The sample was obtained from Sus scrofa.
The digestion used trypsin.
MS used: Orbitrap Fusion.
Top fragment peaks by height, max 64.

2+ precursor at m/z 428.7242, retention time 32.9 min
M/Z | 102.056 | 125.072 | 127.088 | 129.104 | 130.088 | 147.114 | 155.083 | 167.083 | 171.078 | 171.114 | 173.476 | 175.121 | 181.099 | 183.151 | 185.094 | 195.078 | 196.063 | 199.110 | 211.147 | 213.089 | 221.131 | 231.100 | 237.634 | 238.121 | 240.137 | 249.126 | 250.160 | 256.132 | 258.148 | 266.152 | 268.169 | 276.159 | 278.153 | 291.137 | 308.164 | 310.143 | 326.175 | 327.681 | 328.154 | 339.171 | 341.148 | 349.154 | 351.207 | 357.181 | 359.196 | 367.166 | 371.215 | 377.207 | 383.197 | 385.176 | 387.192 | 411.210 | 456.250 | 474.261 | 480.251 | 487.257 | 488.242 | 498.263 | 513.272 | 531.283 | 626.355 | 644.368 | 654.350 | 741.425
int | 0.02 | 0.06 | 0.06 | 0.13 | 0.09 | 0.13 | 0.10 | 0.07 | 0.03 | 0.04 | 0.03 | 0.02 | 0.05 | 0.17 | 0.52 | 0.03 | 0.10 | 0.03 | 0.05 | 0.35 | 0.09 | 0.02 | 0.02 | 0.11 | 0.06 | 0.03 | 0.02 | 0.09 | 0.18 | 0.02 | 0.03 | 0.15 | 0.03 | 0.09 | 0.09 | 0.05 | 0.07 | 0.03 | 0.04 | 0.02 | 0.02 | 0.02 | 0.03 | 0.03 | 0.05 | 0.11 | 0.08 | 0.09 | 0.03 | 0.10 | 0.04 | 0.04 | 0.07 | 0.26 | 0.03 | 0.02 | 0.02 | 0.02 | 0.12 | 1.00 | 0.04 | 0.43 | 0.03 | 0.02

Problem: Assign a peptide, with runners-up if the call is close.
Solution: DPLGPTEK (prob. 99%)

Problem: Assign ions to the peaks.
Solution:
m/z 102.056: immonium E
m/z 127.088: internal GP-CO
m/z 129.104: y1-H2O
m/z 130.088: y1-NH3
m/z 147.114: y1
m/z 155.083: internal GP
m/z 171.114: internal LG
m/z 181.099: internal PT-H2O
m/z 183.151: internal PL-CO
m/z 185.094: a2
m/z 195.078: b2-H2O
m/z 199.110: internal PT
m/z 211.147: internal PL
m/z 213.089: b2
m/z 231.100: internal TE
m/z 237.634: y4^2
m/z 238.121: internal GPT-H2O
m/z 256.132: internal GPT
m/z 258.148: y2-H2O
m/z 268.169: internal PLG
m/z 276.159: y2
m/z 308.164: b3-H2O
m/z 310.143: internal PTE-H2O
m/z 326.175: b3
m/z 328.154: internal PTE
m/z 359.196: y3-H2O
m/z 371.215: y7^2
m/z 377.207: y3
m/z 383.197: b4
m/z 385.176: internal GPTE
m/z 456.250: y4-H2O
m/z 474.261: y4
m/z 480.251: b5
m/z 513.272: y5-H2O
m/z 531.283: y5
m/z 626.355: y6-H2O
m/z 644.368: y6
m/z 741.425: y7

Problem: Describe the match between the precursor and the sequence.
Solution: The m/z should be 428.7242 in theory, so the error is +0.1 ppm.

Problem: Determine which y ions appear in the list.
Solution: y1, y2, y3, y4, y5, y6 and y7.

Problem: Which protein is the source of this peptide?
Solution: Olfactomedin like 3 (OLFML3, H6UWK6), residues 162 to 169.